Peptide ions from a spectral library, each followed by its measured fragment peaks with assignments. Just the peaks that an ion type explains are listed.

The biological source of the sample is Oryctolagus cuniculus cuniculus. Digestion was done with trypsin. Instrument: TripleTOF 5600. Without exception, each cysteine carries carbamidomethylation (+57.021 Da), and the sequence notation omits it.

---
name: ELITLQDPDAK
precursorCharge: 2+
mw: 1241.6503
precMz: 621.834
peaks:
  129.101: 46  # y1-H2O
  147.116: 16  # y1
  215.141: 92  # a2
  218.151: 46  # y2
  243.135: 41  # b2
  430.233: 100  # y4
  545.251: 31  # y5
  656.294: 21  # y6-NH3
  786.398: 19  # y7
  887.463: 58  # y8
Reliability: very strong

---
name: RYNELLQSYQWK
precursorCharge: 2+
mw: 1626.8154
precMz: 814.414
peaks:
  129.102: 21  # y1-H2O
  130.086: 18  # y1-NH3
  136.076: 48  # Y immonium
  147.113: 16  # y1
  159.091: 42  # W immonium
  316.165: 17  # y2-NH3
  333.191: 51  # y2
  444.225: 26  # y3-NH3
  535.264: 33  # a4
  546.237: 46  # b4-NH3
  563.260: 85  # b4
  659.312: 29  # b5-NH3
  676.344: 90  # b5
  761.435: 56  # a6
  772.397: 19  # b6-NH3
  789.426: 73  # b6
  889.487: 29  # a7
  900.448: 18  # b7-NH3
  917.491: 55  # b7
  976.516: 50  # a8
  986.513: 23  # b8-H2O
  987.493: 23  # b8-NH3
  1004.516: 52  # b8
  1139.587: 100  # a9
  1167.570: 53  # b9
  1267.637: 88  # a10
  1295.638: 65  # b10
  1453.730: 33  # y11-H2O
Reliability: very strong